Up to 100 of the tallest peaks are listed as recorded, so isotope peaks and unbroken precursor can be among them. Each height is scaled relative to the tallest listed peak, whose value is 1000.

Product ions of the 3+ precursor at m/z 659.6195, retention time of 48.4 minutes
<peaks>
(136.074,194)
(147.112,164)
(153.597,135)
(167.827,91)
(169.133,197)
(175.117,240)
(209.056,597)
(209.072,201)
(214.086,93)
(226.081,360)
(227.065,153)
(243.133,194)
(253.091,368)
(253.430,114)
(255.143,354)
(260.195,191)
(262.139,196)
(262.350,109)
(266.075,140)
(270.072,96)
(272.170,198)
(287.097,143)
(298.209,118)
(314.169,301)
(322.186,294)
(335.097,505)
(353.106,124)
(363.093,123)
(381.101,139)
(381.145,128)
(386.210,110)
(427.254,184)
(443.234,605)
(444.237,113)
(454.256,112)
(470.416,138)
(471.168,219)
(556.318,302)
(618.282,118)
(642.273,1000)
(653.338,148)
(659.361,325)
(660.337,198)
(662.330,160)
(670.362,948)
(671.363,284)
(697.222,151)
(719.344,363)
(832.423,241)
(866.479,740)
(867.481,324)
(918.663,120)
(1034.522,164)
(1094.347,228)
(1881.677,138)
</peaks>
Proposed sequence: [-17.0265]-QNGDQDSMHDPVNIGNPR, probability 90%
PTMs: cyclisation to pyroglutamate on the N-terminus; Theoretical neutral mass: 1975.8443 Da; Error: -3.8 ppm; Share of listed intensity explained: 46%; Bonds covered: 8 of 17; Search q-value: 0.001; Neutral mass: 1975.837 Da; Order not shown by the fragments: Q1-N2, G3-D10, P11-V12
Peak identities: y1 175.117, b2-17 209.056, b2 226.081, int. HD 253.091, y2-17 255.143, b3-17 266.075, y2 272.170, int. NGD 287.097, b4-17 381.101, y3 386.210, y4 443.234, y4 isotope 444.237, y5 556.318, y6-17 653.338, y6 670.362, y6 isotope 671.363, y8 866.479, y8 isotope 867.481, b10-17 1094.347

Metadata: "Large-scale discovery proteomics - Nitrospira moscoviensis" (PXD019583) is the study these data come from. This sample is of Nitrospira moscoviensis origin. Peptides were generated by digestion with trypsin. MS used: Q Exactive.